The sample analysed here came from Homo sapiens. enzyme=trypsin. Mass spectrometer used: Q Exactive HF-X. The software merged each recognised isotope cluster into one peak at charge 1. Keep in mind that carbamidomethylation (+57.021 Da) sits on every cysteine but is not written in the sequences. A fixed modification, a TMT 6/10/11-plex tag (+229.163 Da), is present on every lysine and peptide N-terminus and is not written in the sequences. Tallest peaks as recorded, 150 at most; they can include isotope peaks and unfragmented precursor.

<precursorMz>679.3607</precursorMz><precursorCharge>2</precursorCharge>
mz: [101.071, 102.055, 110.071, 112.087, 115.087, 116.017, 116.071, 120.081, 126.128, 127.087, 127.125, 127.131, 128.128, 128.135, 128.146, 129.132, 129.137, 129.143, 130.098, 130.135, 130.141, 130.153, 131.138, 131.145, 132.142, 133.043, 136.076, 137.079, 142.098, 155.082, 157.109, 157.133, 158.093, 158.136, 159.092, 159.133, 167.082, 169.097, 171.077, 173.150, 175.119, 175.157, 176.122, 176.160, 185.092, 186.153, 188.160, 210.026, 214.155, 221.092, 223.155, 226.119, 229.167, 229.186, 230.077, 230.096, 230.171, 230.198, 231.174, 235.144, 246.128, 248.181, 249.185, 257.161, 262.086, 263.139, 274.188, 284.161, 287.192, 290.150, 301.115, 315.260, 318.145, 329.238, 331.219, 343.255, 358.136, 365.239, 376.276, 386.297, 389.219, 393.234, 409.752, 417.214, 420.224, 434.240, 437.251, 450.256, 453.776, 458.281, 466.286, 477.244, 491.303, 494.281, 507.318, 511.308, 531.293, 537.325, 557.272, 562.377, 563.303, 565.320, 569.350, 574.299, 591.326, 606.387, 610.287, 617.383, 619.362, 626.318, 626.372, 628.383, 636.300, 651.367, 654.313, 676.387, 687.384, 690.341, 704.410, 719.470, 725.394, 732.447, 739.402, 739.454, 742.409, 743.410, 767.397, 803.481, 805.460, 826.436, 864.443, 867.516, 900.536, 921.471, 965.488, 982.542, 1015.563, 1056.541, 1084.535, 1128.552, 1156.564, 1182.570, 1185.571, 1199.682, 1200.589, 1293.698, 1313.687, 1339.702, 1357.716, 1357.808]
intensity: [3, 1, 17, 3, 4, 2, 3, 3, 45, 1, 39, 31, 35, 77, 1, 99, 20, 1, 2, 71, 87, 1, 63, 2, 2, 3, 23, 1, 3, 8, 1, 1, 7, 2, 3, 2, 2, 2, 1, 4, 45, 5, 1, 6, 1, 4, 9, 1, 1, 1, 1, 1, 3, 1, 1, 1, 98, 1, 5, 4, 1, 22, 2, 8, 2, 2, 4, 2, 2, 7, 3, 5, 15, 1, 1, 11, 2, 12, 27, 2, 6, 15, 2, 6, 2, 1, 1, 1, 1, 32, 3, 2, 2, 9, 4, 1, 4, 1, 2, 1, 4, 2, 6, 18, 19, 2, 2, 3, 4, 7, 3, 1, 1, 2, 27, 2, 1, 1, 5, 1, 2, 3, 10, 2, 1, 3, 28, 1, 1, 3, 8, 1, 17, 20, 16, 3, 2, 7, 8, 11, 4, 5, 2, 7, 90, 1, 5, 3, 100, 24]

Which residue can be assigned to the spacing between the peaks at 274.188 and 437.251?
Taking the difference yields 163.063, in agreement with tyrosine (Y), residue mass 163.063.

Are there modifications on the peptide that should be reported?
No, none to report.

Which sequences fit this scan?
{"YTCLPGYVR": 0.99}

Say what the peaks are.
112.087	imm. R-NH3
126.128	tag reporter
127.125	tag reporter
127.131	tag reporter
128.128	tag reporter
128.135	tag reporter
129.132	tag reporter
129.137	tag reporter
129.143	tag reporter
130.135	tag reporter
130.141	tag reporter
131.138	tag reporter
131.145	tag reporter
132.142	tag reporter 13C
133.043	imm. C(cam)
136.076	imm. Y
137.079	imm. Y 13C
157.109	y1-H2O
158.093	y1-NH3
175.119	y1
176.122	y1 13C
230.171	whole tag
231.174	whole tag 13C
257.161	y2-NH3
274.188	y2
318.145	PGY internal
365.239	a1
393.234	b1
417.214	PGYV internal
420.224	y3-NH3
437.251	y3
466.286	a2
477.244	y4-NH3
494.281	b2
574.299	y5-NH3
591.326	y5
626.318	a3
636.300	b3-H2O
654.313	b3
687.384	y6-NH3
704.410	y6
739.402	a4
767.397	b4
864.443	b5
921.471	b6
965.488	y8
1056.541	a7
1084.535	b7
1357.716	p

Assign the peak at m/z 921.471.
The peak at m/z 921.471 is b6: the first 6 residues (YTCLPG), charge 1+.

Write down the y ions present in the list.
y1, y2, y3, y5, y6 and y8.

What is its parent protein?
C4b-binding protein alpha chain (C4BPA, P04003), residues 79 to 87.

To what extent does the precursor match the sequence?
The m/z should be 679.3604 in theory, so the error is +0.4 ppm.